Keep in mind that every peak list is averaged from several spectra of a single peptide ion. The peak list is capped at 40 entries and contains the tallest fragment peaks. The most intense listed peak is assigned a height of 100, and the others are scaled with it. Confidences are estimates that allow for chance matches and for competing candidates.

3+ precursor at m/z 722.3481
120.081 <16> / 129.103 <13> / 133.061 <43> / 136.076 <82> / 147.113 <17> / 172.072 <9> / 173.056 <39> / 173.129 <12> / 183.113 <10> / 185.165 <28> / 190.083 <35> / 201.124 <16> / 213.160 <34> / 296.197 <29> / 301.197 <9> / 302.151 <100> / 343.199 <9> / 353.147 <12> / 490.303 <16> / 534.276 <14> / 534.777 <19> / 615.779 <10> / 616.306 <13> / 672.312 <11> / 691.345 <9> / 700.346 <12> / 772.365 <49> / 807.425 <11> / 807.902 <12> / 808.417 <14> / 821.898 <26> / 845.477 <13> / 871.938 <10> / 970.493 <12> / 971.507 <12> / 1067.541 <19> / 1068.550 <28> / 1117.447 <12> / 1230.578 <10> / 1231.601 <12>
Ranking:
- VTLLGDYAHTHGYDVVAYGN (90%)
Calculated monoisotopic mass: 2164.0225 Da
Share of listed intensity explained: 45%
Bonds covered: 7 of 19
Protein: Vitamin B12 transporter BtuB (btuB, P06129)
Fragment ions:
Imm-Y	136.076
b14^2	772.365
y1	133.061
y2-NH3	173.056
y2	190.083
b3-H2O	296.197
b15^2	821.898
b2	201.124
b9 isotope	971.507
b9	970.493
a2	173.129
y3	353.147
b2-H2O	183.113
y2-H2O	172.072

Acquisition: This sample is of Escherichia coli origin. Precursor fragmentation: HCD.